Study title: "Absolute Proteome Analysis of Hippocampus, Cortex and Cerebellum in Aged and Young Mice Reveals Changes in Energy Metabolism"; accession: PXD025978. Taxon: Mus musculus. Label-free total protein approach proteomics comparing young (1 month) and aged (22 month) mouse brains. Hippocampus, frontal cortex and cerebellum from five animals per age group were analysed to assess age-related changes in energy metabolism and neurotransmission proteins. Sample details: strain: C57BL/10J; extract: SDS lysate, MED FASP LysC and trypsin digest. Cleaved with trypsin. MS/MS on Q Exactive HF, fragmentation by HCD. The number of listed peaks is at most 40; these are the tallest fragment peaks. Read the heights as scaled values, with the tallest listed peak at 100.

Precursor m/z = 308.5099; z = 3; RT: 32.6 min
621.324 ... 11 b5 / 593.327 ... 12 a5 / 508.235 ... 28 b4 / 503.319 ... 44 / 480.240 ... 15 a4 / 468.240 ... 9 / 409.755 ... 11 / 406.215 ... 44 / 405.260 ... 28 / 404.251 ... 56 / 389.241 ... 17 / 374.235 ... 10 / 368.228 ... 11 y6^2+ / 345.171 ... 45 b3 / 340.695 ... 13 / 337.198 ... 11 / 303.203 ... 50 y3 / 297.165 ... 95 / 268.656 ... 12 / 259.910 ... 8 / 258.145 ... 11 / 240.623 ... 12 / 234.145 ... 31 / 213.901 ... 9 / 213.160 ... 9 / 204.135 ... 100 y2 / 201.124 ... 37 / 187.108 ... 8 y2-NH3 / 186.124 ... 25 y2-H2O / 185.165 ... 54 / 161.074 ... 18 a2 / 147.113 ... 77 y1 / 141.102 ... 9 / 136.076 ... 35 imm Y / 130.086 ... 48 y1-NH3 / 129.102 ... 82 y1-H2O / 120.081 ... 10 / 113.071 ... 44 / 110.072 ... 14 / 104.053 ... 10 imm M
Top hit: GMRYIVGK 0.99
PTMs: none | Precursor mass error: +2.2 ppm | Intensity explained: 49% | Bonds covered: 6 of 7 | Order taken from the database: G1-M2